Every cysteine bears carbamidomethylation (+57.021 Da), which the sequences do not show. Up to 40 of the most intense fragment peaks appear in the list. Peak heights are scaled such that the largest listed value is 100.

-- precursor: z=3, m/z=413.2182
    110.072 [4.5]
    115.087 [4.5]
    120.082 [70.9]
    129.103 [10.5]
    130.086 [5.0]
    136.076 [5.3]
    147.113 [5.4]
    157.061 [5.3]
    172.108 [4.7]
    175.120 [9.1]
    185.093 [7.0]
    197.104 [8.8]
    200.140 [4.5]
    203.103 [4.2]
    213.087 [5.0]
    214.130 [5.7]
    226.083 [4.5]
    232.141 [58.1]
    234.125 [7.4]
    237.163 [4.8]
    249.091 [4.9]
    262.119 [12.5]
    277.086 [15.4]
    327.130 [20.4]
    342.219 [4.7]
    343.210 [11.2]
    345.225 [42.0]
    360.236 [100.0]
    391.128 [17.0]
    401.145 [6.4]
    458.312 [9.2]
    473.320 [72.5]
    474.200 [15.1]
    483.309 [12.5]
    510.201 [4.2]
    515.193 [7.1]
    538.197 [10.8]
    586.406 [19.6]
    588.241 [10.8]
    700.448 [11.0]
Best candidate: M[Oxidation]ENFNLIGRK
Probability: 99%
Other candidates: none close
Mods: oxidation on M1 | Molecular formula: C53H88N16O16S | Backbone bonds with an ion: 7 of 9 | Measured neutral mass: 1236.633 Da | Residues the ladder does not order: M1-E2, G8-R9
Peak identities: y3 at 360.236 | y4 at 473.320 | imm F at 120.082 | b3-64 at 327.130 | y5 at 586.406 | b3 at 391.128 | b2 at 277.086 | b4-64 at 474.200 | internal NF at 262.119 | y3-17 at 343.210 | y6 at 700.448 | b4 at 538.197 | b5-64 at 588.241 | y1-18 at 129.103 | internal NF-28 at 234.125 | internal GR at 214.130 | y1 at 147.113 | y1-17 at 130.086 | b2-64 at 213.087 | a2 at 249.091 | y4^2+ at 237.163 | y3-17^2+ at 172.108 | a4 at 510.201

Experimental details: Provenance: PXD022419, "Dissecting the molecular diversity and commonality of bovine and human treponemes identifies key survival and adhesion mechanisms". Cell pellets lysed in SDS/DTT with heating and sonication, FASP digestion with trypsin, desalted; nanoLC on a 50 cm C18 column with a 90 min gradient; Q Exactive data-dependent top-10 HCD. Recorded for this sample: material: cell pellet. The peptides come from proteins digested with trypsin. The peptides were measured on Q Exactive.